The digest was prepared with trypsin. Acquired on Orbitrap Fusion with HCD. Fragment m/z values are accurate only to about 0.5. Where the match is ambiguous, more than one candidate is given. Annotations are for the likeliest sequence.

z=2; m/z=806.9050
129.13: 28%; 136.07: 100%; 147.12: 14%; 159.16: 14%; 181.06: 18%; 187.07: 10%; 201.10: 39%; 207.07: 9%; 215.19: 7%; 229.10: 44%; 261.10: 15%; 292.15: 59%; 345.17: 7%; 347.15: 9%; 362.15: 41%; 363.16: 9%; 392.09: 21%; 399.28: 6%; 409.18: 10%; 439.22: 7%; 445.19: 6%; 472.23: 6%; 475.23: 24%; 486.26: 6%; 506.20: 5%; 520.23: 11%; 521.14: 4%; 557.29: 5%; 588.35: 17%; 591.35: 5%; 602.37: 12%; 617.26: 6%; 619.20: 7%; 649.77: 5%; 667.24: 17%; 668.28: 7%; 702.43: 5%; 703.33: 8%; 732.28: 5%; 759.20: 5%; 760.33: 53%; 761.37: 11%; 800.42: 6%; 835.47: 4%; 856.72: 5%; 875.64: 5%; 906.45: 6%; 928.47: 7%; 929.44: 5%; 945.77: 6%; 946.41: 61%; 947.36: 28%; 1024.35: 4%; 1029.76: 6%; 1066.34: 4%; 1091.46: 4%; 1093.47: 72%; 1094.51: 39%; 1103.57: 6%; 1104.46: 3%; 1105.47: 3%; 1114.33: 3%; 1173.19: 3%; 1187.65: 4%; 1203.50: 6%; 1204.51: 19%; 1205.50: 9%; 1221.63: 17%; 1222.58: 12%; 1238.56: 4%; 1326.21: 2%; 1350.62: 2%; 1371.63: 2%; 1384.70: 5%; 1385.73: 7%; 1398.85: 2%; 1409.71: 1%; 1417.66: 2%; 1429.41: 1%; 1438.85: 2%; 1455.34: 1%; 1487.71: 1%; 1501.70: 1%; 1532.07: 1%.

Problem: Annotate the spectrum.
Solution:
147.12	y1 +K
261.10	y2 +N
362.15	y3 +T
475.23	y4 +I
588.35	y5 +I
703.33	y6 +D
760.33	y7 +G
946.41	y8 +W
1093.47	y9 +F
1221.63	y10 +Q
1384.70	y11 +Y
229.10	b2 +DL
392.09	b3 +Y
520.23	b4 +Q
667.24	b5 +F
129.13	y1-H2O
345.17	y3-NH3
928.47	y8-H2O
1203.50	y10-H2O
1204.51	y10-NH3
602.37	y10-H2O^2
835.47	b6-H2O
201.10	a2
136.07	Y immonium
159.16	W immonium
363.16	y3 iso1
521.14	b4 iso1
668.28	b5 iso1
761.37	y7 iso1
947.36	y8 iso1
1094.51	y9 iso1
1205.50	y10-NH3 iso1
1222.58	y10 iso1

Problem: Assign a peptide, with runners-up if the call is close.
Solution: DLYQFWGDIITNK
Confidence: confident